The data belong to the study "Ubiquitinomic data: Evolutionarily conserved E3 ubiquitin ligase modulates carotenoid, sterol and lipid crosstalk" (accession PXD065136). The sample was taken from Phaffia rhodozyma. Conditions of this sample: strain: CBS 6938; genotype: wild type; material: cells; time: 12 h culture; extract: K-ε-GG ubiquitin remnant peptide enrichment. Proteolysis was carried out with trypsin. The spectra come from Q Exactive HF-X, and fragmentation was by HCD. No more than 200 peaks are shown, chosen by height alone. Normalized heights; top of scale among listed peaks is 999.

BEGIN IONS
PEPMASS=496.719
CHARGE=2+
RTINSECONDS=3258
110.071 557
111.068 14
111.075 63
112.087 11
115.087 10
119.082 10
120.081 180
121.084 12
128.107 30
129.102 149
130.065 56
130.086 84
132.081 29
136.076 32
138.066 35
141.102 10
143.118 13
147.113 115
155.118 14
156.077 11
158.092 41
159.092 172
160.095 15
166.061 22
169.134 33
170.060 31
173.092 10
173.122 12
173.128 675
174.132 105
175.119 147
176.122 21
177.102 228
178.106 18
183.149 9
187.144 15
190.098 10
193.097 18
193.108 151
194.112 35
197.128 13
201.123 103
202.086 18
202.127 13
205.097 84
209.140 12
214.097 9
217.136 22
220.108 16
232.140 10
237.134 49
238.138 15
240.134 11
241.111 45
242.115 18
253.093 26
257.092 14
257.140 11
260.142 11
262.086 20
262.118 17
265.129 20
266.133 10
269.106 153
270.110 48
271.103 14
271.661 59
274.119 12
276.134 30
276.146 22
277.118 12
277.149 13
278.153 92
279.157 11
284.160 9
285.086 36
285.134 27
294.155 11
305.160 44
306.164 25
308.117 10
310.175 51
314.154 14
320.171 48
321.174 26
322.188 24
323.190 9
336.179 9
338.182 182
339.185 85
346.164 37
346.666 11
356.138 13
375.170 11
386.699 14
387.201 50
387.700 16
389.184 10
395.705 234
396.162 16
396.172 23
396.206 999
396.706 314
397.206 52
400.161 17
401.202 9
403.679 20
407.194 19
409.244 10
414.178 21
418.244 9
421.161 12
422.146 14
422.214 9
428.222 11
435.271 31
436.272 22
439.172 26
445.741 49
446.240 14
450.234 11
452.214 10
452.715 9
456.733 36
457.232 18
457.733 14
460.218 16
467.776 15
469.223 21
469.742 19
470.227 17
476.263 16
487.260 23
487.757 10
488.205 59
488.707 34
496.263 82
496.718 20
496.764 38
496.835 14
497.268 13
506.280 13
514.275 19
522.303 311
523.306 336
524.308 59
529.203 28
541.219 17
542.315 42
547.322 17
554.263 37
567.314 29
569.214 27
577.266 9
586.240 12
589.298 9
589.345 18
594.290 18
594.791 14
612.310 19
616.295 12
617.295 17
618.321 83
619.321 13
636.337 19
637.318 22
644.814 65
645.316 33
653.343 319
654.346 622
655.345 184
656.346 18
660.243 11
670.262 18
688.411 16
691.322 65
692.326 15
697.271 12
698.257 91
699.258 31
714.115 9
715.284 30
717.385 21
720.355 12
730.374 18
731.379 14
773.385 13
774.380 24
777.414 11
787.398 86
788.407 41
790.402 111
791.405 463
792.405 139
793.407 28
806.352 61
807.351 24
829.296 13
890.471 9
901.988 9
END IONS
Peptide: WDHFEMK (prob. 90%)
Modified residues: none
Calculated monoisotopic mass: 991.4222 Da
Bond coverage: 6 of 6
Protein: 40s ribosomal protein s20 (A0A0F7SJL9)
Fragment assignments:
| m/z | ion |
|---|---|
| 110.071 | immonium H |
| 111.075 | immonium H iso1 |
| 120.081 | immonium F |
| 121.084 | immonium F iso1 |
| 129.102 | y1-H2O |
| 130.086 | y1-NH3 |
| 147.113 | y1 |
| 159.092 | immonium W |
| 160.095 | immonium W iso1 |
| 260.142 | y2-H2O |
| 274.119 | a2 |
| 278.153 | y2 |
| 279.157 | y2 iso1 |
| 346.164 | y5^2 |
| 346.666 | y5^2 iso1 |
| 389.184 | y3-H2O |
| 403.679 | y6^2 |
| 407.194 | y3 |
| 421.161 | b3-H2O |
| 439.172 | b3 |
| 488.205 | prec-NH3^2 |
| 488.707 | prec-NH3^2 iso1 |
| 496.718 | prec^2 |
| 554.263 | y4 |
| 586.240 | b4 |
| 691.322 | y5 |
| 692.326 | y5 iso1 |
| 697.271 | b5-H2O |
| 715.284 | b5 |
| 806.352 | y6 |
| 807.351 | y6 iso1 |